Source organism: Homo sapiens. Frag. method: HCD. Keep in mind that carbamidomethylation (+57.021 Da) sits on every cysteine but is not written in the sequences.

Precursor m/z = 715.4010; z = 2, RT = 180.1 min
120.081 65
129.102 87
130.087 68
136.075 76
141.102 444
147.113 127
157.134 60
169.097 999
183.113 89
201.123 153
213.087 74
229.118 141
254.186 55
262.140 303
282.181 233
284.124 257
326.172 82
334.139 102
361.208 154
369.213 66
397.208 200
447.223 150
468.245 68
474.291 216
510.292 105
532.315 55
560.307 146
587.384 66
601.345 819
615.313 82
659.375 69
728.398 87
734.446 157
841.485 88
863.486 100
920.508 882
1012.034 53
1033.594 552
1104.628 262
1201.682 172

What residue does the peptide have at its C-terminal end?
Lysine, written K.

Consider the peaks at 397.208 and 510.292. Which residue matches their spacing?
It works out to 113.084, which fits leucine or isoleucine (L/I) (residue mass 113.084).

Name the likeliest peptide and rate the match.
LDPAIGEFILVDK
Assignment confidence: 0.99

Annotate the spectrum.
immonium F at 120.081 | y1-H2O at 129.102 | y1-NH3 at 130.087 | internal-PA-CO at 141.102 | y1 at 147.113 | internal-PA at 169.097 | a2 at 201.123 | internal-DP at 213.087 | b2 at 229.118 | y2 at 262.140 | internal-PAI at 282.181 | internal-DPA at 284.124 | b3 at 326.172 | internal-GEF at 334.139 | y3 at 361.208 | a4 at 369.213 | b4 at 397.208 | internal-IGEF at 447.223 | internal-PAIGE at 468.245 | y4 at 474.291 | b5 at 510.292 | y11++ at 601.345 | internal-PAIGEF at 615.313 | y6 at 734.446 | y7 at 863.486 | y8 at 920.508 | y9 at 1033.594 | y10 at 1104.628 | y11 at 1201.682

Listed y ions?
y1, y2, y3, y4, y6, y7, y8, y9, y10 and y11.

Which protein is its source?
Fructose-1,6-bisphosphatase 1 (FBP1, P09467), residues 187 to 199.